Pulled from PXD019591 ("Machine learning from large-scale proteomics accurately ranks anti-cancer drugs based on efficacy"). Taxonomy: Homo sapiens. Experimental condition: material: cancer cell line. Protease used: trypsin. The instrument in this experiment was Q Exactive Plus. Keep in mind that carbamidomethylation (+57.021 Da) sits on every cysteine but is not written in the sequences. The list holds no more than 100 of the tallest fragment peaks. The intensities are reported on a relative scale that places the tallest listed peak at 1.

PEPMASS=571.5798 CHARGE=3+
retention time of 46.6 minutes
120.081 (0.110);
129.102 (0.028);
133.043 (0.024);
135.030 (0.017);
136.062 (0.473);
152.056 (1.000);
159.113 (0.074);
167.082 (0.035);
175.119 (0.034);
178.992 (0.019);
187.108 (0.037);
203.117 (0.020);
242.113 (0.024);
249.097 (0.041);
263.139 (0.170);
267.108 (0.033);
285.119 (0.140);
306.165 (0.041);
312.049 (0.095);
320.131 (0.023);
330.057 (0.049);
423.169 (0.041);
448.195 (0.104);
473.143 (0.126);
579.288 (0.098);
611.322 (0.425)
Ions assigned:
| m/z | ion |
|---|---|
| 263.139 | y2 +PF |
| 423.169 | y3 +C |
| 267.108 | b2 +EH |
| 579.288 | b5 +AQL |
| 249.097 | b2-H2O |
| 320.131 | b3-H2O |
| 448.195 | b4-H2O |
| 120.081 | imm(F) |
| 133.043 | imm(C(cam)) |
Top hit: EHAQLPS[Phospho]PAAAHCPF, strong, 85%
PTMs: phosphorylation on S7; Elemental formula: C72H106N21O24PS; Precursor mass error: -0.1 ppm; Backbone bonds with an ion: 4 of 14; Protein match: Tyrosine-protein phosphatase non-receptor type 21 (PTPN21, Q16825); Position in protein: 498-512; Species: Homo sapiens; Observed mass: 1711.718 Da; Residues the ladder does not order: E1-H2, A3-L5, P6-H12, P14-F15